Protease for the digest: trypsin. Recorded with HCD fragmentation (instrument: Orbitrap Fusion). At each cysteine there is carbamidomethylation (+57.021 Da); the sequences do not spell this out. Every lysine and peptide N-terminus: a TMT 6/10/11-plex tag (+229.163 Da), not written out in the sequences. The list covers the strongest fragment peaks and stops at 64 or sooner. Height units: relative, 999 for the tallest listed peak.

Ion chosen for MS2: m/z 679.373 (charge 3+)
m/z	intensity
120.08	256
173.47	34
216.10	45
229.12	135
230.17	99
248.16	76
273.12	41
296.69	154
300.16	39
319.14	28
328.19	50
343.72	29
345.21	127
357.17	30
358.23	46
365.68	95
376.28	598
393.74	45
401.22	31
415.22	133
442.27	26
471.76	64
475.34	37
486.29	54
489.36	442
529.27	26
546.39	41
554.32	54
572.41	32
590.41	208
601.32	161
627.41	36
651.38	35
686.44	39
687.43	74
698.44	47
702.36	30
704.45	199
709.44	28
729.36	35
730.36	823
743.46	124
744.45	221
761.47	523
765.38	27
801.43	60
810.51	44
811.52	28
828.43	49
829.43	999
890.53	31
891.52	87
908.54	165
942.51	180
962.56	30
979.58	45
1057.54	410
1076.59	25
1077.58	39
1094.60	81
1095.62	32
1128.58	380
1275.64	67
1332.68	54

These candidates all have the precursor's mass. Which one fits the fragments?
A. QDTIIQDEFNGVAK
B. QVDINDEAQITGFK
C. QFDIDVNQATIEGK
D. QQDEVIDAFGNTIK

Option D: QQDEVIDAFGNTIK.

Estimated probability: 0.99
Labelled peaks:
- 120.08: immonium F
- 216.10: internal-NT
- 229.12: internal-EV
- 230.17: intact tag
- 273.12: internal-GNT
- 300.16: internal-IDA
- 319.14: internal-FGN
- 328.19: internal-VID
- 343.72: y(4)-H2O++
- 358.23: b(1)
- 376.28: y(1)
- 486.29: b(2)
- 489.36: y(2)
- 590.41: y(3)
- 601.32: b(3)
- 686.44: y(4)-H2O
- 687.43: y(4)-NH3
- 702.36: a(4)
- 704.45: y(4)
- 730.36: b(4)
- 743.46: y(5)-H2O
- 744.45: y(5)-NH3
- 761.47: y(5)
- 801.43: a(5)
- 829.43: b(5)
- 890.53: y(6)-H2O
- 891.52: y(6)-NH3
- 908.54: y(6)
- 942.51: b(6)
- 962.56: y(7)-NH3
- 979.58: y(7)
- 1057.54: b(7)
- 1076.59: y(8)-H2O
- 1077.58: y(8)-NH3
- 1094.60: y(8)
- 1128.58: b(8)
- 1275.64: b(9)
- 1332.68: b(10)